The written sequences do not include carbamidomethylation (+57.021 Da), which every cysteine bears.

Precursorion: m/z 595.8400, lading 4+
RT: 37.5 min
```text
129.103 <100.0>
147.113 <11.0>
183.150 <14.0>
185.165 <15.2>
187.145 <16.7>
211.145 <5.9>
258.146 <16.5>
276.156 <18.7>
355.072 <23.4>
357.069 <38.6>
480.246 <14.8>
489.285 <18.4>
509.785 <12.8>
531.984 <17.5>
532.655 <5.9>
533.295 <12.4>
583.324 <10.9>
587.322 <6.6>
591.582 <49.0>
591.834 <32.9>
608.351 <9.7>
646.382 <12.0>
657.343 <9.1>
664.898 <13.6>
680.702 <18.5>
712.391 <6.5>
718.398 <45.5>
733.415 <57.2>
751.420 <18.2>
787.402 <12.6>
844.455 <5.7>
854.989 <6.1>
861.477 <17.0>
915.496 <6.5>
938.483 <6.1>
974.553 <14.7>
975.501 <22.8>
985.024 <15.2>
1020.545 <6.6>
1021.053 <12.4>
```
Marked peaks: 129.103 -> y1-H2O, 733.415 -> y6, 591.582 -> precursor-NH3(4+), 718.398 -> y18(3+), 591.834 -> precursor-NH3(4+) isotope, 276.156 -> y2, 680.702 -> y17(3+), 489.285 -> y12(3+), 751.420 -> y19(3+), 531.984 -> y13(3+), 861.477 -> y7, 258.146 -> y2-H2O, 985.024 -> y16(2+), 974.553 -> y8, 664.898 -> y11(2+), 787.402 -> b7, 1021.053 -> y17(2+) isotope, 533.295 -> y4, 646.382 -> y5, 147.113 -> y1, 583.324 -> b10(2+), 608.351 -> y10(2+), 1020.545 -> y17(2+), 915.496 -> b8, 854.989 -> y14(2+), 211.145 -> b2-NH3, 844.455 -> y7-NH3
Best candidate: KVLAMEDKHIIQLQSIKEEK [high]
Mods: none; Chemical formula: C105H182N28O32S; Mass error: +4.8 ppm; Share of listed intensity explained: 75%; Bond coverage: 16 of 19; Protein match: Angiopoietin-2 (ANGPT2, O15123); Taxon: Homo sapiens; Neutral mass: 2379.331 Da; Order taken from the database: M5-E6, I11-Q12, K17-E18

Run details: Sample source (organism): Homo sapiens. The sample was digested using trypsin. MS/MS fragmentation: HCD.